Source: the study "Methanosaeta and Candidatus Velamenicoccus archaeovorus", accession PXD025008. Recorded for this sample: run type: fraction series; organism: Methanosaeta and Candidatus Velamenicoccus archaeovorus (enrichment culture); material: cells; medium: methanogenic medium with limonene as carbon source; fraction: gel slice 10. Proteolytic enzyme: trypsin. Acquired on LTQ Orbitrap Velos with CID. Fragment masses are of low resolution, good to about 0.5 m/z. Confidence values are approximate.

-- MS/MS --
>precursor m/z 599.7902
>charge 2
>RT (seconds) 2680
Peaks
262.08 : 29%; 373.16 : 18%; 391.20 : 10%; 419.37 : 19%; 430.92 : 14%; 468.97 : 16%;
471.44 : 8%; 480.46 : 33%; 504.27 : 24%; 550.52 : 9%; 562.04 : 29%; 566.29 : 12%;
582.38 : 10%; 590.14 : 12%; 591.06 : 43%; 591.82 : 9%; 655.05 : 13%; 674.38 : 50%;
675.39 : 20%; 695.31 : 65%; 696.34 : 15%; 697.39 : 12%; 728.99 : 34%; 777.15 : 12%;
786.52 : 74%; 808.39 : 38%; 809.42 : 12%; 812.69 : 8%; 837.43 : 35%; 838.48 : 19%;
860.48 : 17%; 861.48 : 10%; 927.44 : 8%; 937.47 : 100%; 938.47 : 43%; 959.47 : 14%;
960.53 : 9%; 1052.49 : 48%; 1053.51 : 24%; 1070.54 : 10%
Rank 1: RDFFEIEDK (confidence 99%)
PTMs: none
Error: -0.6 ppm
Explained intensity: 50%
Bond coverage: 6 of 8
Neutral mass: 1197.566 Da
Residues the ladder does not order: R1-D2
Marked peaks:
mz,ion
262.08,y2
373.16,y3-18
391.20,y3 or a3
504.27,y4
566.29,b4
591.06,p-18^2
695.31,b5
696.34,b5 M+1
808.39,b6
809.42,b6 M+1
927.44,y7
937.47,b7
938.47,b7 M+1
1052.49,b8
1053.51,b8 M+1